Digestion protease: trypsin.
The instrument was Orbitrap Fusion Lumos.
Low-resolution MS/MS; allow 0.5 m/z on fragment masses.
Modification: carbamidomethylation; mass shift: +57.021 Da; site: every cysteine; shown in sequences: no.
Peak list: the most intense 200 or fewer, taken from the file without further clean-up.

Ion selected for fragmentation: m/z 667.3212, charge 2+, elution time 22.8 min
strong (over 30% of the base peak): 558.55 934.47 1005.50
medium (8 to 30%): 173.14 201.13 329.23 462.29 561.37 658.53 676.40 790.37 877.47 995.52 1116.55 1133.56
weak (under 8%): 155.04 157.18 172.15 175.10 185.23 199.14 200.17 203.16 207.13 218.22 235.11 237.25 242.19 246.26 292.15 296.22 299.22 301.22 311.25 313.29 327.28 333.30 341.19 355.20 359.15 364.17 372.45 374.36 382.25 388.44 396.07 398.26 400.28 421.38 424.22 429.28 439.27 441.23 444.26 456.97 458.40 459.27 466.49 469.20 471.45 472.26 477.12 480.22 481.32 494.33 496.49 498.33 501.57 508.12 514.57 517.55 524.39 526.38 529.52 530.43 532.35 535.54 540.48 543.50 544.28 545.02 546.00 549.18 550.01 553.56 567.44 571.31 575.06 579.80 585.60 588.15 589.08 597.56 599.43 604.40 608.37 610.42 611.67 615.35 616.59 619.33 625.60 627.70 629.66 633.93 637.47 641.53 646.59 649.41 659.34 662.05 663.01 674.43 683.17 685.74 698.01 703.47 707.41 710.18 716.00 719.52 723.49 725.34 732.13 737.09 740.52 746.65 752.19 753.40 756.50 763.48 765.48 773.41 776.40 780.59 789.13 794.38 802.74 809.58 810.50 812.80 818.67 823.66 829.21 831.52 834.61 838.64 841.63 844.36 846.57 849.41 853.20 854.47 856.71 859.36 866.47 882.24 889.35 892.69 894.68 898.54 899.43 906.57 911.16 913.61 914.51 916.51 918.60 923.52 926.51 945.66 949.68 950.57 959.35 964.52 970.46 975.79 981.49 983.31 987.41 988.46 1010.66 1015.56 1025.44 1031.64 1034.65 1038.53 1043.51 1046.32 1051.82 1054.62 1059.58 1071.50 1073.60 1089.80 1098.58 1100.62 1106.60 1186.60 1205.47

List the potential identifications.
SLQAGSNDVESAR (prob. 0.99)

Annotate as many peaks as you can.
m/z 173.14: a2
m/z 175.10: y1
m/z 201.13: b2
m/z 329.23: b3
m/z 333.30: y3
m/z 400.28: b4
m/z 462.29: y4
m/z 558.55: y11-H2O++
m/z 561.37: y5
m/z 658.53: prec-H2O++
m/z 676.40: y6
m/z 790.37: y7
m/z 854.47: b9-H2O
m/z 877.47: y8
m/z 916.51: y9-H2O
m/z 934.47: y9
m/z 1005.50: y10
m/z 1116.55: y11-NH3
m/z 1133.56: y11